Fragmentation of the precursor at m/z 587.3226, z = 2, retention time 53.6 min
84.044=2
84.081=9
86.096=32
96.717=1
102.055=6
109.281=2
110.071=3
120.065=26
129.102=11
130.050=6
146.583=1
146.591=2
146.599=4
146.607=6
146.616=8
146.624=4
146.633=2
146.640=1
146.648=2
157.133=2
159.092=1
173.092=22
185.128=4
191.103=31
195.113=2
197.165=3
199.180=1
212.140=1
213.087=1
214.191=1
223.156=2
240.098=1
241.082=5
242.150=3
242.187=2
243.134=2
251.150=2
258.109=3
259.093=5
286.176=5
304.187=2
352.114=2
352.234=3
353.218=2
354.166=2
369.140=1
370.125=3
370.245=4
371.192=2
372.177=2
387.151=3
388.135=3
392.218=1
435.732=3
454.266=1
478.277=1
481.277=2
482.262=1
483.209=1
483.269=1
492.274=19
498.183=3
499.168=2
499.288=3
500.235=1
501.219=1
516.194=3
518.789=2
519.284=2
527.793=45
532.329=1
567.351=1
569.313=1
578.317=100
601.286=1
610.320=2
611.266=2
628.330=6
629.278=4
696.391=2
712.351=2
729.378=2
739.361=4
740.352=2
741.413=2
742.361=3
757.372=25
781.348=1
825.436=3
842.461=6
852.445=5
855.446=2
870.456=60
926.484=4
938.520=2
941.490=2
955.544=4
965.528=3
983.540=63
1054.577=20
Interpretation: KLQEEELLAT
Certainty: high
Source protein: Coiled-coil domain-containing protein 50 (CCDC50, Q8IVM0); Species: Homo sapiens; Precursor neutral mass: 1172.631 Da; Residues whose order the peaks leave open: K1-L2
Ion assignments: 84.044 (E-H2O immonium) | 84.081 (K-NH3 immonium) | 86.096 (L/I immonium) | 102.055 (y(1)-H2O+) | 120.065 (y(1)+) | 157.133 (int(LA-CO)) | 173.092 (y(2)-H2O+) | 185.128 (int(LA)) | 191.103 (y(2)+) | 214.191 (a(2)+) | 240.098 (int(QE-H2O)) | 241.082 (int(EE-H2O)) | 242.150 (int(LQ)) | 242.187 (b(2)+) | 243.134 (int(EL)) | 258.109 (int(QE)) | 259.093 (int(EE)) | 286.176 (y(3)-H2O+) | 304.187 (y(3)+) | 352.234 (b(3)-H2O+) | 353.218 (b(3)-NH3+) | 354.166 (int(EEL-H2O)) | 369.140 (int(QEE-H2O)) | 370.125 (int(EEE-H2O)) | 370.245 (b(3)+) | 371.192 (int(LQE)) | 372.177 (int(EEL)) | 387.151 (int(QEE)) | 388.135 (int(EEE)) | 435.732 (b(7)++) | 481.277 (b(4)-H2O+) | 482.262 (b(4)-NH3+) | 483.269 (b(8)-H2O++) | 492.274 (b(8)++) | 499.288 (b(4)+) | 500.235 (int(LQEE)) | 501.219 (int(EEEL)) | 516.194 (int(QEEE)) | 518.789 (b(9)-H2O++) | 519.284 (b(9)-NH3++) | 527.793 (b(9)++) | 578.317 (parent-H2O++) | 610.320 (b(5)-H2O+) | 628.330 (b(5)+) | 729.378 (a(6)+) | 739.361 (b(6)-H2O+) | 740.352 (b(6)-NH3+) | 757.372 (b(6)+) | 842.461 (a(7)+) | 852.445 (b(7)-H2O+) | 870.456 (b(7)+) | 955.544 (a(8)+) | 965.528 (b(8)-H2O+) | 983.540 (b(8)+) | 1054.577 (b(9)+)

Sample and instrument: Sample organism: Homo sapiens. Recorded for this sample: run type: fraction series; strain: SK-N-MC expressing HLA-A*02:01; material: cells; health: Ewing sarcoma; treatment: interferon gamma; dose: 100 IU/mL; time: 24 h; extract: HLA class I peptides (bb7.2 immunoprecipitation); fraction: 8. No enzymatic digestion preceded the measurement of these peptides. These are HCD spectra acquired on Orbitrap Fusion.